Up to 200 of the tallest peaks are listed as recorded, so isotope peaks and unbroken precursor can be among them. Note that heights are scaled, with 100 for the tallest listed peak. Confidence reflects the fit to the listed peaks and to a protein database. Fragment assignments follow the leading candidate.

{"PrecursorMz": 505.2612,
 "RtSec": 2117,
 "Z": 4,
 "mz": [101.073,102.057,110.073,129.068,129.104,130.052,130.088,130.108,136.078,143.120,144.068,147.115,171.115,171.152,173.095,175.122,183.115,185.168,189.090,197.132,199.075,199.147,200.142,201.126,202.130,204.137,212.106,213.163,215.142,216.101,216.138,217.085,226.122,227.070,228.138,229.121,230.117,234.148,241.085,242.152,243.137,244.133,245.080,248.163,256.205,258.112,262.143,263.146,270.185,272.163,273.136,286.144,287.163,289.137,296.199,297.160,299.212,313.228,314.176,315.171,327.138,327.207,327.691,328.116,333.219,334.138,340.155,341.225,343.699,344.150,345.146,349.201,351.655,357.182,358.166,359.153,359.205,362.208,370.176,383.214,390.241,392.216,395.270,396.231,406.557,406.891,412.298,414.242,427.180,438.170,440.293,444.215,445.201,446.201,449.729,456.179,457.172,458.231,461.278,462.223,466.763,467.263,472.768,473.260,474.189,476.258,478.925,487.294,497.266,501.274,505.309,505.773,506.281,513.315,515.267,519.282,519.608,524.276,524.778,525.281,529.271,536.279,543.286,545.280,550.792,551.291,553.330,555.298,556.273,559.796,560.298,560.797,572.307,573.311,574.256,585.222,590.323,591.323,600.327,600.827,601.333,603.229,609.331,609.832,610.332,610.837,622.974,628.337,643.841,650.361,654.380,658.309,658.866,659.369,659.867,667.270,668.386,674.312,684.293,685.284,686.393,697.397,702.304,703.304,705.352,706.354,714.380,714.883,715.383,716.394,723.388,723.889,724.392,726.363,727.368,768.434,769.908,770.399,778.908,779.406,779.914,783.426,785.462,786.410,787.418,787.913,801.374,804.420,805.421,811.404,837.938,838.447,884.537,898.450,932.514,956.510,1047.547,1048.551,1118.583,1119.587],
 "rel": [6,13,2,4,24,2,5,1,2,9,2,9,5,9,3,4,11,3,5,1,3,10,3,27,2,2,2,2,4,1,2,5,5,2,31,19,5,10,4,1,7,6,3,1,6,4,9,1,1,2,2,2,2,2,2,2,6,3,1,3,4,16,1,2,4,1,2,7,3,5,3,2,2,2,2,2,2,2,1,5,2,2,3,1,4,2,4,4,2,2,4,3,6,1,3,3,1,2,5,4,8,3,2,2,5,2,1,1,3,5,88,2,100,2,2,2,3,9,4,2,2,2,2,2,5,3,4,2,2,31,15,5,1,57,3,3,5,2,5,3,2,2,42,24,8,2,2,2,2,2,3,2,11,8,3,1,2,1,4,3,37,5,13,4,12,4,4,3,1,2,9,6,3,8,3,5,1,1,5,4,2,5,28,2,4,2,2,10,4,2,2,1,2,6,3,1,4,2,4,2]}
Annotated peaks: 147.115: y1 +K, 262.143: y2 +D, 390.241: y3 +K, 461.278: y4 +A, 590.323: y5 +E, 705.352: y6 +D, 804.420: y7 +V, 932.514: y8 +K, 466.763: y8(2+), 1047.547: y9 +D, 524.276: y9(2+), 1118.583: y10 +A, 559.796: y10(2+), 609.331: y11(2+) +V, 406.557: y11(3+), 658.866: y12(2+) +V, 723.388: y13(2+) +E, 787.418: y14(2+) +Q, 837.938: y15(2+) +T, 229.121: b2 +VE, 344.150: b3 +D, 445.201: b4 +T, 702.304: b6 +QE, 801.374: b7 +V, 129.104: y1-H2O, 130.088: y1-NH3, 244.133: y2-H2O, 572.307: y5-H2O, 786.410: y7-H2O, 515.267: y9-H2O(2+), 550.792: y10-H2O(2+), 600.327: y11-H2O(2+), 714.380: y13-H2O(2+), 778.908: y14-NH3(2+), 684.293: b6-H2O, 685.284: b6-NH3, 201.126: a2, 674.312: a6, 270.185: internal VVA, 286.144: internal VAD, 315.171: internal ADK, 345.146: internal DTQ, 357.182: internal QEV, 414.242: internal VADK, 444.215: internal DEAK, 458.231: internal TQEV, 474.189: internal EDTQ, 101.073: Q immonium, 102.057: E immonium, 130.108: y1-H2O M+1, 202.130: a2 M+1, 263.146: y2 M+1, 406.891: y11(3+) M+1, 446.201: b4 M+1, 467.263: y8(2+) M+1, 524.778: y9(2+) M+1, 525.281: y9(2+) M+2, 551.291: y10-H2O(2+) M+1, 560.298: y10(2+) M+1, 560.797: y10(2+) M+2, 591.323: y5 M+1, 600.827: y11-H2O(2+) M+1, 601.333: y11-H2O(2+) M+2, 609.832: y11(2+) M+1, 610.332: y11(2+) M+2, 610.837: y11(2+) M+3, 659.369: y12(2+) M+1, 659.867: y12(2+) M+2, 703.304: b6 M+1, 706.354: y6 M+1, 714.883: y13-H2O(2+) M+1, 715.383: y13-H2O(2+) M+2, 723.889: y13(2+) M+1, 724.392: y13(2+) M+2, 779.406: y14-NH3(2+) M+1, 779.914: y14-NH3(2+) M+2, 787.913: y14(2+) M+1, 805.421: y7 M+1, 838.447: y15(2+) M+1, 1048.551: y9 M+1, 1119.587: y10 M+1
Top candidate: VEDTQEVVADKVDEAKDK (0.99)
Modified residues: none
Molecular formula: C84H140N22O35
Theoretical neutral mass: 2016.9851 Da
Precursor mass error: +15.1 ppm
Matched intensity: 41%
Bond coverage: 16 of 17
Order not fixed by the main ion series: V1-E2

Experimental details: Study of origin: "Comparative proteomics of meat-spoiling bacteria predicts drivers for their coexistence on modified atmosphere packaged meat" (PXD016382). Recorded for this sample: material: bacterial cells; medium: meat simulation medium; time: exponential growth phase. Digestion was done with trypsin. MS instrument: Q Exactive HF-X | fragmentation: HCD.